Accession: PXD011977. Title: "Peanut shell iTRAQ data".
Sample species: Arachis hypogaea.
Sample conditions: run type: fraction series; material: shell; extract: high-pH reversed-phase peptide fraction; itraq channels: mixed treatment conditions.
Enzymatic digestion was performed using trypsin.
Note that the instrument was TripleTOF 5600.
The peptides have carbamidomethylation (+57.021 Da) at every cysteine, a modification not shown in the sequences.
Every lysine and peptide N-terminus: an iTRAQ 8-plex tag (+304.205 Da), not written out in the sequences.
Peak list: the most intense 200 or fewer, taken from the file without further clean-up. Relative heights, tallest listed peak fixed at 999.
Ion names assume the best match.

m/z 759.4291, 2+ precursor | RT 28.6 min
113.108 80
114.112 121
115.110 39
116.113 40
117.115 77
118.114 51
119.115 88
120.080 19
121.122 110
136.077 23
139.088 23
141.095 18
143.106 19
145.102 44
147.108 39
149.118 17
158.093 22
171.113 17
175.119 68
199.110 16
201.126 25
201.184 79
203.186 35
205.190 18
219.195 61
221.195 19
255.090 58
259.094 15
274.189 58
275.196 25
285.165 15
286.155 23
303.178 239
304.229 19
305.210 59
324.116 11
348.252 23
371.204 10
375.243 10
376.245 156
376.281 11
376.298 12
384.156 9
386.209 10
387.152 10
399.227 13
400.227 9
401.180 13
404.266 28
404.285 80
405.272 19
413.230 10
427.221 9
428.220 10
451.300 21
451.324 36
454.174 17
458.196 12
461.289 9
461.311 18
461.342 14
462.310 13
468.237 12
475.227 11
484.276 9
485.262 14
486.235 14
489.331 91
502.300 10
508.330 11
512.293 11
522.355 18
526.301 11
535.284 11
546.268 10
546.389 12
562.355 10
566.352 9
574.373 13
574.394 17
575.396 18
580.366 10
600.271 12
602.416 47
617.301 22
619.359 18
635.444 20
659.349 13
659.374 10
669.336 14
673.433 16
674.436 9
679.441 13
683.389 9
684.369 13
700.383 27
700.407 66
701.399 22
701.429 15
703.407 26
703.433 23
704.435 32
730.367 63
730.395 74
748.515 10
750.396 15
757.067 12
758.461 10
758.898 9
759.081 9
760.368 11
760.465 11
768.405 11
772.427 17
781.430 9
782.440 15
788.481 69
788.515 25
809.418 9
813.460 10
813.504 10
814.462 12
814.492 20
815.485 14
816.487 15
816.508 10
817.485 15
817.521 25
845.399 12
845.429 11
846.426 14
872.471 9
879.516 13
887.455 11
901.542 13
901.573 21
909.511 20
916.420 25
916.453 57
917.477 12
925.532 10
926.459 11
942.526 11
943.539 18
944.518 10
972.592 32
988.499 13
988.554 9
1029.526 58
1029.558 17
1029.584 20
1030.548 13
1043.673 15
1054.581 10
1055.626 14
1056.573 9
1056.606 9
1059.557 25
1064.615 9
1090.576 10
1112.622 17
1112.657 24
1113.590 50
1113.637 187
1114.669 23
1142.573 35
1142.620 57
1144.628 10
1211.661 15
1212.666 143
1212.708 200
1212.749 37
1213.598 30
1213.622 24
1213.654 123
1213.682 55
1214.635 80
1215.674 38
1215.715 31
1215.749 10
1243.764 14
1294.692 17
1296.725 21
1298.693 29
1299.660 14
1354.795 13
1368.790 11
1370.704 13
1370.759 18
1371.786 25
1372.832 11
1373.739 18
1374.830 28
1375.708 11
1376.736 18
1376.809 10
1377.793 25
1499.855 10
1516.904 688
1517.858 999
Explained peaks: y1 +R = 175.119, y2 +Q = 303.178, y4 +GD = 475.227, y5 +A = 546.268, y6 +A = 617.301, y7 +L = 730.395, y8 +D = 845.399, y9 +A = 916.453, y10 +L = 1029.526, y11 +L = 1142.620, b1 +A = 376.245, b2 +L = 489.331, b3 +L = 602.416, b5 +AD = 788.481, b6 +L = 901.573, b7 +A = 972.592, b10 +AGD = 1215.674, y1-NH3 = 158.093, y2-H2O = 285.165, y2-NH3 = 286.155, y3-NH3 = 401.180, y4-NH3 = 458.196, y6-NH3 = 600.271, a1 = 348.252, a2 = 461.342, parent = 1517.858, tag ion = 305.210, reporter ion = 113.108, reporter ion = 114.112, reporter ion = 115.110, reporter ion = 116.113, reporter ion = 117.115, reporter ion = 118.114, reporter ion = 119.115, reporter ion = 121.122
Match: ALLADLAAGDQR
Certainty: 99%
Modifications: only the fixed ones
Formula: C58[13C]7H112N19[15N]O21
Precursor error: -5.2 ppm
Explained intensity: 39%
Measured neutral mass: 1516.844 Da
Stretches of unproven order: G9-D10